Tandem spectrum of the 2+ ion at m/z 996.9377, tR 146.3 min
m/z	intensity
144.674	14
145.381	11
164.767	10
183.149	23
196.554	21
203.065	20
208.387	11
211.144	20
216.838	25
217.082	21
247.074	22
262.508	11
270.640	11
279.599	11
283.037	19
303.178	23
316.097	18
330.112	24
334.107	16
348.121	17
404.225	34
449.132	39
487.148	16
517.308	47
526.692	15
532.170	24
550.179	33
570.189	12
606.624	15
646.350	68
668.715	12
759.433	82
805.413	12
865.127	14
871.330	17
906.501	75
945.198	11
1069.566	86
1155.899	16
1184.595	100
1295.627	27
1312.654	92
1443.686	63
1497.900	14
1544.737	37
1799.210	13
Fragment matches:
303.178 y3
404.225 y4
517.308 y5
646.350 y6
759.433 y7
906.501 y8
1069.566 y9
1184.595 y10
1312.654 y11
1443.686 y12
1544.737 y13
203.065 b2
334.107 b3
449.132 b4
550.179 b5
1295.627 y11-NH3
316.097 b3-H2O
532.170 b5-H2O
217.082 int. DT
247.074 int. DM
330.112 int. MDT-H2O
348.121 int. MDT
Leading candidate: SDMDTMQDYFLELTGAR [secure]
Mods: none
Precursor error: +0.2 ppm
Explained intensity: 73%
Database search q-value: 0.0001
Source protein: Glutaredoxin (thioltransferase) (GLRX, A0A671U4I7)
Residues: 52-68
Protein's organism: Sparus aurata
Precursor neutral mass: 1991.861 Da

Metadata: The analysed material came from Sparus aurata. Proteins were proteolysed with trypsin. Instrument | Q Exactive.